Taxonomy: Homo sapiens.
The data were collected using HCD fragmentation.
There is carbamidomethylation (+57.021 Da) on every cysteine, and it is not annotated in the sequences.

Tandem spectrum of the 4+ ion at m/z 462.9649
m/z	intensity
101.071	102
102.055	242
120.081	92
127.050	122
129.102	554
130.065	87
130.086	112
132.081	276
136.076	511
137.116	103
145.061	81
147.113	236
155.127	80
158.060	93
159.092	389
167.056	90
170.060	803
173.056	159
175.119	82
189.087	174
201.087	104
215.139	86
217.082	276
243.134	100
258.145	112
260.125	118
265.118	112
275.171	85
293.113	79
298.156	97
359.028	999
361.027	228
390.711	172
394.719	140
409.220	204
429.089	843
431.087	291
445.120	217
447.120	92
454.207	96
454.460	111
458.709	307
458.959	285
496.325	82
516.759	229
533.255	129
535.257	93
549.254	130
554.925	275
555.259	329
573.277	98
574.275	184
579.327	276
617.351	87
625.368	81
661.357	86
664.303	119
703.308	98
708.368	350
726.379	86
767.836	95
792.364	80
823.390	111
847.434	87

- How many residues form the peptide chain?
  14 residues in total.

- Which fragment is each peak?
  y1 147.113; y2 275.171; y4 533.255; y5 661.357; y6 847.434; y8^2 516.759; y9^2 574.275; y11^2 703.308; y12^2 767.836; y13^3 554.925; y1-18 129.102; y1-17 130.086; y2-17 258.145; b2-17 298.156; b4-18 555.259; precursor-17^4 458.709; Q immonium 101.071; E immonium 102.055; W immonium 159.092; precursor-17^4+i 458.959

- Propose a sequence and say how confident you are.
  WKEEEDGQWKEEQK [99%]